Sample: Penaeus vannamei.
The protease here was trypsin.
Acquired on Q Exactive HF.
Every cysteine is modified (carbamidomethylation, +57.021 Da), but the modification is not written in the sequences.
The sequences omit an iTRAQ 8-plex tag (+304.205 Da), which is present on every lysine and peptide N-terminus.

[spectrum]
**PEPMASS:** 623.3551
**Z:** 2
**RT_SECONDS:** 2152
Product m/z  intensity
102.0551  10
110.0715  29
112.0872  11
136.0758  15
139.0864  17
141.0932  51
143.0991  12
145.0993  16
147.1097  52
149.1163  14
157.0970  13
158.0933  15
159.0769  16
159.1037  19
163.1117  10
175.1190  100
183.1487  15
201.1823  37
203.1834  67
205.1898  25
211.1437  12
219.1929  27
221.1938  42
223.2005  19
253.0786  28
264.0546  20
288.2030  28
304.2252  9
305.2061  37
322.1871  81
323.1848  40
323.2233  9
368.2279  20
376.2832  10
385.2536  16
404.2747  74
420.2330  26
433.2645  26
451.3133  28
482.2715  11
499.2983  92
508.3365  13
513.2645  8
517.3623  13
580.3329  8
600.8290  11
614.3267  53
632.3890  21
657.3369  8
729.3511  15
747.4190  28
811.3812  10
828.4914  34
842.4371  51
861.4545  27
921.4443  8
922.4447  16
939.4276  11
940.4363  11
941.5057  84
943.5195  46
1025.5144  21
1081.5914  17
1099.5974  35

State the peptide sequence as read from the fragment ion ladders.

Taking the precursor at m/z 623.3551 with its charge of 2+, we get a neutral mass of 1244.696 Da.

The y series goes from the C-terminus, and its starting value is water plus a proton (19.018):
y1 175.1190: +156.1012 = R
y2 288.2030: +113.0840 = L/I
y3 385.2536: +97.0506 = P
y4 499.2983: +114.0447 = N
y5 614.3267: +115.0284 = D
y6 729.3511: +115.0244 = D
y7 842.4371: +113.0860 = L/I
Gap between the last y ion and the whole peptide (MH+): 403.27 = V with the terminal +304.21

b ladder, starting at 1.007 for a proton, read from the N-terminus:
b1 404.2747: +403.2674 = V with the terminal +304.21
b2 517.3623: +113.0876 = L/I
b3 632.3890: +115.0267 = D
b4 747.4190: +115.0300 = D
b5 861.4545: +114.0355 = N
From the end of the b ladder to the whole peptide (MH+, less water): 366.24 = a stretch of undetermined residues

Match = VLDDNPIR, mass (calc.) = 1244.703 Da. The mass differences alone cannot distinguish L from I.

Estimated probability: 0.99
Fragment matches:
112.0872,immonium R-NH3
158.0933,y1-NH3
175.1190,y1
288.2030,y2
368.2279,y3-NH3
376.2832,a1
385.2536,y3
404.2747,b1
482.2715,y4-NH3
499.2983,y4
517.3623,b2
614.3267,y5
632.3890,b3
729.3511,y6
747.4190,b4
842.4371,y7
861.4545,b5